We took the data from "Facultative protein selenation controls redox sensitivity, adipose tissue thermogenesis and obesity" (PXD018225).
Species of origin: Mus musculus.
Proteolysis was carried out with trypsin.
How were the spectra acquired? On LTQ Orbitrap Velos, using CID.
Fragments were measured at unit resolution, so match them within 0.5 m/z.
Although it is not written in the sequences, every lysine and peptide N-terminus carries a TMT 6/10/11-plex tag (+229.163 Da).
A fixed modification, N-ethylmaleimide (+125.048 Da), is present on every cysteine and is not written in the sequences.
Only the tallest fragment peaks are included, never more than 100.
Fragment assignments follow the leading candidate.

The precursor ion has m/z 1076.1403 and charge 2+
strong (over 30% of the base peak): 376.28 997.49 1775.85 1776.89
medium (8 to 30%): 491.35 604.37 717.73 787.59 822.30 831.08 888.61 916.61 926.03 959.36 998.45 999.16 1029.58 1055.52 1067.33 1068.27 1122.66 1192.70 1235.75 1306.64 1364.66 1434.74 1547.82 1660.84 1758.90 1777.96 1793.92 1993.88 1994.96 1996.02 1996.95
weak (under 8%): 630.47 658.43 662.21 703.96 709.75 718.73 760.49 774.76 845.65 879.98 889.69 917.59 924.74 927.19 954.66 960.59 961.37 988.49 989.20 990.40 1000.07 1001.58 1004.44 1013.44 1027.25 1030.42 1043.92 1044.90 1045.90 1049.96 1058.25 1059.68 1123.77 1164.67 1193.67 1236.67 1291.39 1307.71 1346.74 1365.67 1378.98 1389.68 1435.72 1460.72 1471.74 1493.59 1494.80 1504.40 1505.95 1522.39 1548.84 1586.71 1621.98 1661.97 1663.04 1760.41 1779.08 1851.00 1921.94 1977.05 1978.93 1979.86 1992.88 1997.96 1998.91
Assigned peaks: 376.28 = y1; 491.35 = y2; 604.37 = y3; 845.65 = y5; 959.36 = y6; 1122.66 = y7; 1235.75 = y8; 1364.66 = y9; 1851.00 = y11; 926.03 = y11^2+; 658.43 = b2; 787.59 = b3; 916.61 = b4; 1029.58 = b5; 1192.70 = b6; 1306.64 = b7; 1434.74 = b8; 1547.82 = b9; 1660.84 = b10; 831.08 = b10^2+; 1775.85 = b11; 1346.74 = y9-H2O; 1758.90 = b11-NH3; 630.47 = a2; 1001.58 = a5; 1164.67 = a6; 888.61 = a4 or b11^2+; 1067.33 = precursor-H2O^2+; 917.59 = b4 isotope; 1030.42 = b5 isotope; 1123.77 = y7 isotope; 1193.67 = b6 isotope; 1236.67 = y8 isotope; 1307.71 = b7 isotope; 1365.67 = y9 isotope; 1435.72 = b8 isotope; 1548.84 = b9 isotope; 1661.97 = b10 isotope; 1776.89 = b11 isotope
Call: AKEEIYNQLLDK
Est. probability: 99%
PTMs: only the fixed ones; Calculated mass: 2150.2556 Da; Precursor error: +4.9 ppm; Matched intensity: 55%; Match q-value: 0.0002